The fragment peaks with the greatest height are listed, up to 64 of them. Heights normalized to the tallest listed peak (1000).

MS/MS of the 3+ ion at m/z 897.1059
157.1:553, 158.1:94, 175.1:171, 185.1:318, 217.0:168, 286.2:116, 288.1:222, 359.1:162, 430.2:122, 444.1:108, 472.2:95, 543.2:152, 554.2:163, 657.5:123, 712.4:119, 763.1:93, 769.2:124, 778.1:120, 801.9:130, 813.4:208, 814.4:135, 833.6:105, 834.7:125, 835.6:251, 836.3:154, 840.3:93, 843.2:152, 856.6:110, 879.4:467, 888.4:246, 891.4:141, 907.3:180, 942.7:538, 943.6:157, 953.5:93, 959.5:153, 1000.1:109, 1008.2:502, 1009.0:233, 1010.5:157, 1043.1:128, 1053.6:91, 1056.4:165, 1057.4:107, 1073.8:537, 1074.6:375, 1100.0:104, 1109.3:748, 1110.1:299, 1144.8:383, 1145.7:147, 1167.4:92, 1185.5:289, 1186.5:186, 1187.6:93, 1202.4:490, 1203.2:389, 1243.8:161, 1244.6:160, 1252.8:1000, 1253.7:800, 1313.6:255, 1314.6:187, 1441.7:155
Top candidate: AITDAAMMAEELKKEQDTSAHLER as its M+1 isotope [very likely]
Molecular formula: C111H186N32O41S2; Monoisotopic mass: 2687.2895 Da; Share of listed intensity explained: 58%; Backbone bonds with an ion: 17 of 23; Stretches of unproven order: A1-I2, Q16-D17, S19-A20, H21-E23
Marked peaks:
y22 2+	1252.8
y19 2+	1109.3
a2 or y1-H2O	157.1
y16 2+	942.7
y18 2+	1073.8
y17 2+	1008.2
y21 2+	1202.4
y20 2+	1144.8
b2	185.1
y10	1185.5
y11	1313.6
y22 3+	835.6
y7	813.4
y11 iso1	1314.6
y10 iso1	1186.5
y15 2+	907.3
y1	175.1
y9	1056.4
y4	554.2
y12	1441.7
b6	543.2
y7 iso1	814.4
y21 3+	801.9
y11 2+	657.5
y13 2+	778.1
y6	712.4
b3	286.2
y9 iso1	1057.4
y14-H2O 2+	833.6
y19-H2O 2+	1100.0
b5	472.2

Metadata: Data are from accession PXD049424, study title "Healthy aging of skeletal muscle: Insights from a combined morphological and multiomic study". Sample species: Homo sapiens. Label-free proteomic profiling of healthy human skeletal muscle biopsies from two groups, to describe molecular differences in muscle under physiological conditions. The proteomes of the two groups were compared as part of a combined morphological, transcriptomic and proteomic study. The sample: material: skeletal muscle biopsy; clinical group: healthy (no neuromuscular disorder); extract: whole tissue protein lysate, tryptic digest. Digestion was done with trypsin. These are HCD spectra acquired on Orbitrap Fusion Lumos. Fragment tolerance: 0.5 m/z.